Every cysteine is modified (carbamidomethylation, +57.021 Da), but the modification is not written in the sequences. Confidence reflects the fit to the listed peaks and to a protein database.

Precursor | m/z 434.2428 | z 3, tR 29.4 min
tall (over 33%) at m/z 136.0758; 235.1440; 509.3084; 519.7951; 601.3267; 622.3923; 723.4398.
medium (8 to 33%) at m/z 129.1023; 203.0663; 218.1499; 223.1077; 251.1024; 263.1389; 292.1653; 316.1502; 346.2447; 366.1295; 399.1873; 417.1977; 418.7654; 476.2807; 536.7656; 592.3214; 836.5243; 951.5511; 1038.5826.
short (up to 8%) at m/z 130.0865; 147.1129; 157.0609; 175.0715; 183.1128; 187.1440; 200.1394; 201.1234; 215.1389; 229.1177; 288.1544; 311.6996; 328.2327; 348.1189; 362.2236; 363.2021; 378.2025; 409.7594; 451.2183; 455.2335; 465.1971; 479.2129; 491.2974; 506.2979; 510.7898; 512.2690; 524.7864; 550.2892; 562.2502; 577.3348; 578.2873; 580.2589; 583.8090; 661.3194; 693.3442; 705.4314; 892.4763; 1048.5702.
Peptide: VYSDITLYKAK - 99%
Mods: none
Calculated monoisotopic mass: 1299.7075 Da
Mass error: -0.7 ppm
Bond coverage: 10 of 10
Peak assignments: 129.1023 -> y1-H2O; 130.0865 -> y1-NH3; 136.0758 -> imm(Y); 147.1129 -> y1; 175.0715 -> internal SD-CO; 187.1440 -> internal IT-CO; 200.1394 -> y2-H2O; 201.1234 -> y2-NH3; 203.0663 -> internal SD; 215.1389 -> internal IT; 218.1499 -> y2; 223.1077 -> internal YS-CO; 229.1177 -> internal DI; 235.1440 -> a2; 251.1024 -> internal YS; 263.1389 -> b2; 292.1653 -> internal YK; 311.6996 -> y5(2+); 316.1502 -> internal SDI; 328.2327 -> y3-H2O; 346.2447 -> y3; 348.1189 -> internal YSD-H2O; 362.2236 -> y6(2+); 363.2021 -> internal YKA; 366.1295 -> internal YSD; 378.2025 -> internal TLY; 409.7594 -> y7-H2O(2+); 417.1977 -> internal SDIT; 418.7654 -> y7(2+); 465.1971 -> b4; 476.2807 -> y8(2+); 479.2129 -> internal YSDI; 491.2974 -> y4-H2O; 506.2979 -> internal TLYK; 509.3084 -> y4; 510.7898 -> y9-H2O(2+); 519.7951 -> y9(2+); 550.2892 -> a5; 578.2873 -> b5; 592.3214 -> y10-H2O(2+); 601.3267 -> y10(2+); 622.3923 -> y5; 661.3194 -> b6-H2O; 705.4314 -> y6-H2O; 723.4398 -> y6; 836.5243 -> y7; 951.5511 -> y8; 1038.5826 -> y9

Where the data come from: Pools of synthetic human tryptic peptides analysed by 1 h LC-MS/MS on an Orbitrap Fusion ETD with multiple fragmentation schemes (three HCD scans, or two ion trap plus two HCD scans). Experimental condition: run type: standard. The technique used to fragment the peptides was HCD. The sample consists of synthetic peptides.